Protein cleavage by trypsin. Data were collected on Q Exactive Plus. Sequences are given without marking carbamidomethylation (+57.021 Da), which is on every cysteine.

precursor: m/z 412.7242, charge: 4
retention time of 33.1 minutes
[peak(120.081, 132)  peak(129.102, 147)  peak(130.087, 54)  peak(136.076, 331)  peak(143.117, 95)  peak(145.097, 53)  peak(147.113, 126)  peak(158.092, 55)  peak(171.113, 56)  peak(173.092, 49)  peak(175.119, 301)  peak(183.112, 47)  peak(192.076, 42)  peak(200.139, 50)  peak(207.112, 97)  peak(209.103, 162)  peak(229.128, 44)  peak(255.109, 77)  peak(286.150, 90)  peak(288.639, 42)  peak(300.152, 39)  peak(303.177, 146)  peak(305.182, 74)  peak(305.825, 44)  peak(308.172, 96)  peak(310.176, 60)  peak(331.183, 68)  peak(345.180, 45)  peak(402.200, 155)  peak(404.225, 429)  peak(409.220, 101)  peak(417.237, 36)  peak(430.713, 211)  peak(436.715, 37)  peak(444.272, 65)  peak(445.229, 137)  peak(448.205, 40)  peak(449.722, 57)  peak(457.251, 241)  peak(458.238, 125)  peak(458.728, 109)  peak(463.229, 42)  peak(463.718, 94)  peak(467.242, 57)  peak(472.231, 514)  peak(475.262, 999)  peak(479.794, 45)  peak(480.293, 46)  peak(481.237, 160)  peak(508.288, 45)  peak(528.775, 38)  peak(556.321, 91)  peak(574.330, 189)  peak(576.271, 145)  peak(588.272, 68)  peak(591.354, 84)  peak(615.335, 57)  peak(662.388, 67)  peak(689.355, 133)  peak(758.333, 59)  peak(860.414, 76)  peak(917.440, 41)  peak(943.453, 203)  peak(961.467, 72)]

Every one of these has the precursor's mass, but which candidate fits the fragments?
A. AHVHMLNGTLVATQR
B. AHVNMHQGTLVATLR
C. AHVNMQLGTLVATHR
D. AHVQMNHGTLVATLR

A, sequence AHVHMLNGTLVATQR.

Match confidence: near certain, 99%
Peak assignments:
internal VA-CO: 143.12
internal AT-CO: 145.10
y1-NH3+: 158.09
internal VA: 171.11
internal AT: 173.09
y1+: 175.12
b2+: 209.10
y4-H2O++: 229.13
y2-NH3+: 286.15
b5++: 288.64
y2+: 303.18
b3+: 308.17
b6++: 345.18
b7++: 402.20
y3+: 404.23
a4+: 417.24
b8++: 430.71
b4+: 445.23
y4-H2O+: 457.25
y4-NH3+: 458.24
b9-H2O++: 472.23
y4+: 475.26
b9++: 481.24
b10-H2O++: 528.78
y5-H2O+: 556.32
y5+: 574.33
b5+: 576.27
b6+: 689.36
b8+: 860.41
b9-H2O+: 943.45
b9+: 961.47